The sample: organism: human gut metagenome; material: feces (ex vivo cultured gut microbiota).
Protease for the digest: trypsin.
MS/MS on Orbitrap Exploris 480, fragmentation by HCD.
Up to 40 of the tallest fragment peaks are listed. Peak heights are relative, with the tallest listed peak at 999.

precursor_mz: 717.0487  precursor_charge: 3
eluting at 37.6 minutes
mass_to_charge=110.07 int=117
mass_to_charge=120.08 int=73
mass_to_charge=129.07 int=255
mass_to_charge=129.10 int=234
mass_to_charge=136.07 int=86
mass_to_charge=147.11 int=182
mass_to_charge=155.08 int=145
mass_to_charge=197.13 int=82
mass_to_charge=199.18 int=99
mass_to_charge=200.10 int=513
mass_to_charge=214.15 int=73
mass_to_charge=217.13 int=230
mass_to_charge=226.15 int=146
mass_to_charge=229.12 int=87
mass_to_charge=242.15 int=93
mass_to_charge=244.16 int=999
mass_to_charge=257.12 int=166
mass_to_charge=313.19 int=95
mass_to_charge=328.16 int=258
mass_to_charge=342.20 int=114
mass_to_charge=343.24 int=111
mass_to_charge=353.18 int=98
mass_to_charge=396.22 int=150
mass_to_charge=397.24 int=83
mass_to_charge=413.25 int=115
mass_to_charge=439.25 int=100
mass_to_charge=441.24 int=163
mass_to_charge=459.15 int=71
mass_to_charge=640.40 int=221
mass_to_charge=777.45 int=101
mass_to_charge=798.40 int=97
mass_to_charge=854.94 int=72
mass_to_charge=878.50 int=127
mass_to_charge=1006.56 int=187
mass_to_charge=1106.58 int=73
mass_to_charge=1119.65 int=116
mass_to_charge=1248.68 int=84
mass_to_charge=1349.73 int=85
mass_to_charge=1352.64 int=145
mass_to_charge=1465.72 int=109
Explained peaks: y1 (147.11) | y2 (244.16) | y3 (343.24) | y6 (640.40) | y7 (777.45) | y8 (878.50) | y9 (1006.56) | y10 (1119.65) | y11 (1248.68) | y12 (1349.73) | y14++ (798.40) | y15++ (854.94) | b2 (129.07) | b3 (200.10) | b4 (328.16) | b5 (441.24) | y1-H2O (129.10) | y2-H2O (226.15) | a5 (413.25) | internal VP (197.13) | internal QL-CO (214.15) | internal ID (229.12) | internal QL (242.15) | internal GAQ (257.12) | internal AQL (313.19) | internal LID (342.20) | internal PTVV (397.24) | immonium H (110.07)
First choice: AGAQLIDMTEIQTHPTVVPK
Certainty: firm
Modified residues: none | Molecular formula: C94H157N25O30S | Mass error: -0.3 ppm | Intensity explained: 78% | Observed mass: 2148.124 Da | Residues whose order the peaks leave open: A1-G2, D7-M8, P15-V17